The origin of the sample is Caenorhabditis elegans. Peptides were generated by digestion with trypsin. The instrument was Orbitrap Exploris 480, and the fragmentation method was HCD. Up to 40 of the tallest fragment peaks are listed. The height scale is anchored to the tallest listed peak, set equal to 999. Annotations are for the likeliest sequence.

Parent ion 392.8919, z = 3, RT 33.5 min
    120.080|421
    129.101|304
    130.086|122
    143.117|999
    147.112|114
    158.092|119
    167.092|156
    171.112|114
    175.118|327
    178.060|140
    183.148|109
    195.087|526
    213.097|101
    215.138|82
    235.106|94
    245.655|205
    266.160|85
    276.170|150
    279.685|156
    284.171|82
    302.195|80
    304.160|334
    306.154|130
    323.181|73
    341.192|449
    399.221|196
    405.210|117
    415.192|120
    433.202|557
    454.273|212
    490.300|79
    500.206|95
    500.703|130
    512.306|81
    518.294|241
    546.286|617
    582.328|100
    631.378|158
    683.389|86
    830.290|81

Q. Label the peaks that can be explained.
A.
| m/z | ion |
|---|---|
| 120.080 | imm. F |
| 158.092 | y1-NH3 |
| 175.118 | y1 |
| 276.170 | b2 |
| 304.160 | y2 |
| 405.210 | b3 |
| 415.192 | y3-H2O |
| 433.202 | y3 |
| 490.300 | a4 |
| 518.294 | b4 |
| 546.286 | y4 |
| 631.378 | b5 |

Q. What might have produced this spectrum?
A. FKEILLEER [99%]

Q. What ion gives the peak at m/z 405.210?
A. What appears at m/z 405.210 is b3, namely the first 3 residues (FKE), charge 1+.

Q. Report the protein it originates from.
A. Phosphoethanolamine N-methyltransferase 2 (pmt-2, Q22993), residues 378 to 386.